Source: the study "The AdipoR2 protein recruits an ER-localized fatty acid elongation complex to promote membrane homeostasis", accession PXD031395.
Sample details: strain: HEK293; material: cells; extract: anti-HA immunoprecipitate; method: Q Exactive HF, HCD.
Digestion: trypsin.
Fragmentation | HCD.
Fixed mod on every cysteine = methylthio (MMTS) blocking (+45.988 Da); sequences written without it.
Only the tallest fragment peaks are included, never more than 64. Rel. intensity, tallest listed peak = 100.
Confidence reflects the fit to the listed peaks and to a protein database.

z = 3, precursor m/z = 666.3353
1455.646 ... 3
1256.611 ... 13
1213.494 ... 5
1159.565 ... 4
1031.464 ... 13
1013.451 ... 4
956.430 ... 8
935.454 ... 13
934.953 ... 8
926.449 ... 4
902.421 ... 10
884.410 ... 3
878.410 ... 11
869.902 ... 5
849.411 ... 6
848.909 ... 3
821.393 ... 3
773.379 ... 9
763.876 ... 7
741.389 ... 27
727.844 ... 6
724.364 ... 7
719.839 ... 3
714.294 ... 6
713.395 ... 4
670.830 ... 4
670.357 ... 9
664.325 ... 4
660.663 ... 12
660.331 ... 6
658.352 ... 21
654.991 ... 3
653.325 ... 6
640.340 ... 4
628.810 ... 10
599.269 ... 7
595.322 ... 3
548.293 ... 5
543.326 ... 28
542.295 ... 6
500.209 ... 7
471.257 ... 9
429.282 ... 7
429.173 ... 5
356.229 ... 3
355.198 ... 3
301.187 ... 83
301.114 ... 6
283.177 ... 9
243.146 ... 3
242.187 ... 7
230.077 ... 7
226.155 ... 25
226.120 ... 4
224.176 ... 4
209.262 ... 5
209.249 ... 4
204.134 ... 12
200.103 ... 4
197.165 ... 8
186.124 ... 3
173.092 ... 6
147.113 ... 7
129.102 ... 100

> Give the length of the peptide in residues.
A total of 18 residues.

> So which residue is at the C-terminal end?
Lysine [K].

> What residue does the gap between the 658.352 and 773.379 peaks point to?
A difference of 115.027 is observed; it matches aspartate (D), residue mass 115.027.

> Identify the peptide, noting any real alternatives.
KLNDAQAPKEEDN[Deamidated]NKPGK
Conf.: 98%

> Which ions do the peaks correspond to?
| m/z | ion |
|---|---|
| 129.102 | y1-H2O |
| 147.113 | y1 |
| 186.124 | y2-H2O |
| 200.103 | int. AQ |
| 204.134 | y2 |
| 224.176 | b2-H2O |
| 226.155 | int. PK |
| 230.077 | int. ND |
| 242.187 | b2 |
| 243.146 | int. NK |
| 283.177 | y3-H2O |
| 301.114 | int. NDA |
| 301.187 | y3 |
| 355.198 | int. PKE |
| 356.229 | b3 |
| 429.173 | int. NDAQ |
| 429.282 | y4 |
| 471.257 | b4 |
| 542.295 | b5 |
| 543.326 | y5 |
| 548.293 | b10^2 |
| 599.269 | int. PKEED |
| 628.810 | y11^2 |
| 653.325 | b6-NH3 |
| 658.352 | y6 |
| 660.331 | parent-H2O^3 |
| 660.663 | parent-NH3^3 |
| 664.325 | y12^2 |
| 670.357 | b6 |
| 713.395 | a7 |
| 714.294 | int. PKEEDN[Deamidated] |
| 719.839 | y13-NH3^2 |
| 724.364 | b7-NH3 |
| 727.844 | b13^2 |
| 741.389 | b7 |
| 763.876 | y14^2 |
| 773.379 | y7 |
| 821.393 | y15^2 |
| 848.909 | b15^2 |
| 849.411 | b15^2 13C |
| 869.902 | y16-NH3^2 |
| 878.410 | y16^2 |
| 884.410 | y8-H2O |
| 902.421 | y8 |
| 934.953 | y17^2 |
| 935.454 | y17^2 13C |
| 1013.451 | y9-H2O |
| 1031.464 | y9 |
| 1159.565 | y10 |
| 1256.611 | y11 |

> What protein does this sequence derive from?
Immunoglobulin G-binding protein A (spa, P38507, Staphylococcus aureus), residues 319 to 336.